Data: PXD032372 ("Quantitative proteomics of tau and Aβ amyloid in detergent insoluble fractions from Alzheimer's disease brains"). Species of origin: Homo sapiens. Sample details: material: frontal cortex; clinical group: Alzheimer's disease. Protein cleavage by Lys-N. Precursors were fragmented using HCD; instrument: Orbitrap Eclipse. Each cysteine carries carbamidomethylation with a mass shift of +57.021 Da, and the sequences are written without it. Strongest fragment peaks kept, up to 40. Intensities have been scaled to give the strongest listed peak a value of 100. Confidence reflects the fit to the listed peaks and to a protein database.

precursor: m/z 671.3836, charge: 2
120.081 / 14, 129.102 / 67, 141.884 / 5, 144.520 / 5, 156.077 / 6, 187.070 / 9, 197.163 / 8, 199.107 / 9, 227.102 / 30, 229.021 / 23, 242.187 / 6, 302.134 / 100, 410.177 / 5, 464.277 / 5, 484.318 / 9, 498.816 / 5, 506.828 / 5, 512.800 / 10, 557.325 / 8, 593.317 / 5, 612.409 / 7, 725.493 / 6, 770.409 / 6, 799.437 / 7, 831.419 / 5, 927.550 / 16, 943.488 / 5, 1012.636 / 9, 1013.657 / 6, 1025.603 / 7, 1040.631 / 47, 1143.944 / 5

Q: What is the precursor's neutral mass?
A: In daltons, 1340.753, from (m/z − 1.00728) × 2.

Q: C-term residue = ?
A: The residue is glycine (G).

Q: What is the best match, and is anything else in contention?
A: KIEIKLSDIPEG [almost certain, 99%]

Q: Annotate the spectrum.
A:
- y3, 302.13
- b2, 242.19
- b4, 484.32
- b5, 612.41
- b6, 725.49
- b8, 927.55
- b8 2+, 464.28
- b9, 1040.63
- y2-H2O, 187.07
- a9, 1012.64
- int. PE-CO, 199.11
- int. PE, 227.10

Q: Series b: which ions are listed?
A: b2, b4, b5, b6, b8 and b9.

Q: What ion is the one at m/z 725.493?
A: The m/z 725.493 peak is b6, meaning the first 6 residues (KIEIKL), charge 1+.

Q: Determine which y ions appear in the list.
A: y3.